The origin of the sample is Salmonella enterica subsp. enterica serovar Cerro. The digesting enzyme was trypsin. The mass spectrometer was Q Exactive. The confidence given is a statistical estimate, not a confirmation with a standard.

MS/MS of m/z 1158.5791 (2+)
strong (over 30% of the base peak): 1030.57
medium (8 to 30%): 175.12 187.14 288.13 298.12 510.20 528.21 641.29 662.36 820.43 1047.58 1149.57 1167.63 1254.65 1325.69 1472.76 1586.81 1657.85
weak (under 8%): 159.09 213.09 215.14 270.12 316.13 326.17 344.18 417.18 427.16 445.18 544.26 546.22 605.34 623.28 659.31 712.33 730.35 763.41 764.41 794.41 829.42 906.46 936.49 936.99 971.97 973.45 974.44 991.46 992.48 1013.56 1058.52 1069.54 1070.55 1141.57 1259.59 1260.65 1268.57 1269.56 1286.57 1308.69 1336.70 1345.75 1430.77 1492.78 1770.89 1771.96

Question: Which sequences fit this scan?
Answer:
1. EWETLANFASHPIGTGPYAVR [0.99]

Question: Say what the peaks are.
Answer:
1030.57  y10
1325.69  y13
1254.65  y12
1167.63  y11
820.43  y8
1586.81  y15
1657.85  y16
1472.76  y14
298.12  b2-H2O
175.12  y1
187.14  internal TL-CO
662.36  y6
1149.57  p-H2O++
528.21  b4-H2O
288.13  a2
641.29  b5-H2O
316.13  b2
215.14  internal TL
344.18  internal ETL
427.16  b3-H2O
829.42  y16++
1268.57  b11-H2O
1286.57  b11
546.22  b4
1269.56  b11-NH3
712.33  b6-H2O
659.31  b5
445.18  b3
763.41  y7
1013.56  y10-NH3
159.09  W immonium
991.46  b8
730.35  b6
417.18  a3
973.45  b8-H2O
326.17  internal ETL-H2O
992.48  y19-NH3++
936.49  y18++
605.34  y5
974.44  b8-NH3

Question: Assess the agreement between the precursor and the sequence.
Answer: The deviation from the calculated m/z of 1158.5740 is +4.4 ppm.

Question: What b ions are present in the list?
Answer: b2, b3, b4, b5, b6, b8 and b11.

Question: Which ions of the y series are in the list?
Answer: y1, y5, y6, y7, y8, y10, y11, y12, y13, y14, y15, y16 and y18.

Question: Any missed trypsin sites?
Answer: None.